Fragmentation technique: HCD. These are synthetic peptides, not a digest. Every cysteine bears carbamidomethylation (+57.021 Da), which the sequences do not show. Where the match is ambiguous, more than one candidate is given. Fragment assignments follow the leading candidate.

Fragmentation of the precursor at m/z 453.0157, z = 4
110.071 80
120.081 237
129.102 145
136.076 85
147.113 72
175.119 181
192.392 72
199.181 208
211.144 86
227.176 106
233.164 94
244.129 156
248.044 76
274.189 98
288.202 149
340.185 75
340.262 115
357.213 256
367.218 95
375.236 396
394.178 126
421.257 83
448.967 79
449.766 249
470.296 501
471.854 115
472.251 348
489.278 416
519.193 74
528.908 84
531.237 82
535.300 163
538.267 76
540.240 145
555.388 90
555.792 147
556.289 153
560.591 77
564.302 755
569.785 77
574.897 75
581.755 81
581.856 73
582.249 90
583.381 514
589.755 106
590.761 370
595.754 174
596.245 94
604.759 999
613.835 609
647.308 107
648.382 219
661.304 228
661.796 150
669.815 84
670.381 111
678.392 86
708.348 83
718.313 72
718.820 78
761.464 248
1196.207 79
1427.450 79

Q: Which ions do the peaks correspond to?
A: 110.07 is Imm-H | 120.08 is Imm-F | 175.12 is y1 | 199.18 is internal IL-CO | 227.18 is internal IL | 244.13 is b2 | 274.19 is y2 | 340.19 is b3-NH3 | 340.26 is internal ILL | 357.21 is b3 | 421.26 is y3 | 449.77 is y7++ | 470.30 is b4 | 535.30 is y4 | 555.39 is a5 | 555.79 is y9-NH3++ | 556.29 is y9-NH3++ isotope | 564.30 is y9++ | 583.38 is b5 | 613.84 is y10++ | 648.38 is y5 | 670.38 is y11++ | 761.46 is y6

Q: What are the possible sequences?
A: KDILLVNDHLLNFVR
Match confidence: confident

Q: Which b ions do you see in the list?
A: b2, b3, b4 and b5.

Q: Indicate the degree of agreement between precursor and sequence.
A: The computed m/z is 453.0150; the error is therefore +1.6 ppm.